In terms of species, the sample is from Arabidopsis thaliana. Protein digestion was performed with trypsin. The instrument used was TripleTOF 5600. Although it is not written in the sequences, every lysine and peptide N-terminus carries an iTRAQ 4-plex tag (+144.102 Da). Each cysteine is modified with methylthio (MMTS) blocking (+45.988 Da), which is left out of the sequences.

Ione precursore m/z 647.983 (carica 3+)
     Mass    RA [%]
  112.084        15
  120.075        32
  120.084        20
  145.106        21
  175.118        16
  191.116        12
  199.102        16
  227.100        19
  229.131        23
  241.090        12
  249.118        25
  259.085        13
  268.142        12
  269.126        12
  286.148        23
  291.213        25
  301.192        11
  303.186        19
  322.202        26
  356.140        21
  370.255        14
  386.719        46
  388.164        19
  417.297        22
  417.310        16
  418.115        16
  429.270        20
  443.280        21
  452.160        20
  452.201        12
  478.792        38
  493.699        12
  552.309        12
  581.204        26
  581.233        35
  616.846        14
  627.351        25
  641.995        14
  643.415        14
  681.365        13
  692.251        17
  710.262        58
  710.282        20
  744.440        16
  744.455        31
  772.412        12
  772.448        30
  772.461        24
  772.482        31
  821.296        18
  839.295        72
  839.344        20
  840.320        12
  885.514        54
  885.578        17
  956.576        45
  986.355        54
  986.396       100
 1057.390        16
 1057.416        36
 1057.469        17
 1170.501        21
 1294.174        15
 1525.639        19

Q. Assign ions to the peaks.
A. y1 175.12 | y2-NH3 286.15 | b3++ 322.20 | b4++ 386.72 | b1 417.31 | b6++ 478.79 | b8++ 616.85 | b9++ 681.37 | y5-H2O 692.25 | y5 710.26 | a4 744.46 | b4 772.45 | y6-H2O 821.30 | y6 839.30 | b5 885.51 | b6 956.58 | y7 986.36 | y8 1057.42 | y9 1170.50 | y12 1525.64

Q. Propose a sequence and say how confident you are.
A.
1. KPEEIAFEEECQR, 99%